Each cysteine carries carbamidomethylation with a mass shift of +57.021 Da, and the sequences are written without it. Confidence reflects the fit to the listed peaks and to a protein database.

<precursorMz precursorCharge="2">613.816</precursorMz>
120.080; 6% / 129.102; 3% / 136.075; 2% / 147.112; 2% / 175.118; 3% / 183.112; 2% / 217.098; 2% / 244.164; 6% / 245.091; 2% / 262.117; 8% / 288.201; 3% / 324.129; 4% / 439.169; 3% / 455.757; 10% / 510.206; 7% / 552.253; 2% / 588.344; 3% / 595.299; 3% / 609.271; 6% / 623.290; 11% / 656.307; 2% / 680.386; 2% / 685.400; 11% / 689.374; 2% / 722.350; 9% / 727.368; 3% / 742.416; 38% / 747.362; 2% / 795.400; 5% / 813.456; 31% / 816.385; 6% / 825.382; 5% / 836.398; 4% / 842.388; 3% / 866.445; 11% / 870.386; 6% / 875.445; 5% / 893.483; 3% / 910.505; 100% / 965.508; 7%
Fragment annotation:
| m/z | ion |
|---|---|
| 120.080 | imm F |
| 129.102 | y1-H2O |
| 147.112 | y1 |
| 244.164 | y2 |
| 245.091 | b2-NH3 |
| 262.117 | b2 |
| 680.386 | y5 |
| 842.388 | a7 |
| 866.445 | y7 |
| 870.386 | b7 |
| 965.508 | y8 |
Candidates:
* FNVADHWLPK | 0.99
Chemical formula: C59H83N15O14
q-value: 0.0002
Source protein: GST N-terminal domain-containing protein (PPAR00522_LOCUS17437, A0A7S0VEM9)
Protein positions: 80-89
Order not fixed by the main ion series: F1-N2, A4-D5, H6-W7

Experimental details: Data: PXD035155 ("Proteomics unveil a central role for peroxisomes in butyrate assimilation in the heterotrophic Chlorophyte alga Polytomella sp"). This sample is of Polytomella sp. SAG 198.80 origin. Sample conditions: strain: SAG 198.80; material: cells; medium: HAP medium with acetate (1 gC/L); time: exponential growth phase. Proteolysis was carried out with trypsin. The mass spectrometer was Q Exactive HF.